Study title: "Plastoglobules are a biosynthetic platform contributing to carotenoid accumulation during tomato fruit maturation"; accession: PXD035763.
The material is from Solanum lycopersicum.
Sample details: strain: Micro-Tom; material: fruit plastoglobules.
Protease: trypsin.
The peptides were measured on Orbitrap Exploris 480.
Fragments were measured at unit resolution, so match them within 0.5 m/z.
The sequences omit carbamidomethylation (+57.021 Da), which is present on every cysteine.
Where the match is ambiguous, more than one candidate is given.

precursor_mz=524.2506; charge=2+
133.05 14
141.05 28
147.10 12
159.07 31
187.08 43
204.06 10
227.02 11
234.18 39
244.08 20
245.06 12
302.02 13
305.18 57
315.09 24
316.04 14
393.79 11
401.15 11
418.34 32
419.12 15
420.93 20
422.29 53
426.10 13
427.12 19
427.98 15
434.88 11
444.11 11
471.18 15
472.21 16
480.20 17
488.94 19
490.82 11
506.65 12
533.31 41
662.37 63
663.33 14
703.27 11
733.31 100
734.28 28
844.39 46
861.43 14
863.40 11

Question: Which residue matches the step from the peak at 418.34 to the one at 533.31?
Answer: Gap: 114.97 | Match: aspartate (D) | Residue mass: 115.03

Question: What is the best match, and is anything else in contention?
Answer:
- ADQAEDIASK (99%)

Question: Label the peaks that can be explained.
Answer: 147.10 is y1, 234.18 is y2, 305.18 is y3, 418.34 is y4, 533.31 is y5, 662.37 is y6, 733.31 is y7, 861.43 is y8, 488.94 is y9++, 187.08 is b2, 315.09 is b3, 844.39 is y8-NH3, 159.07 is a2, 663.33 is y6 isotope, 734.28 is y7 isotope

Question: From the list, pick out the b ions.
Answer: b2 and b3.

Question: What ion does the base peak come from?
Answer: m/z 733.31 is due to y7, that is, the last 7 residues (AEDIASK), charge 1+.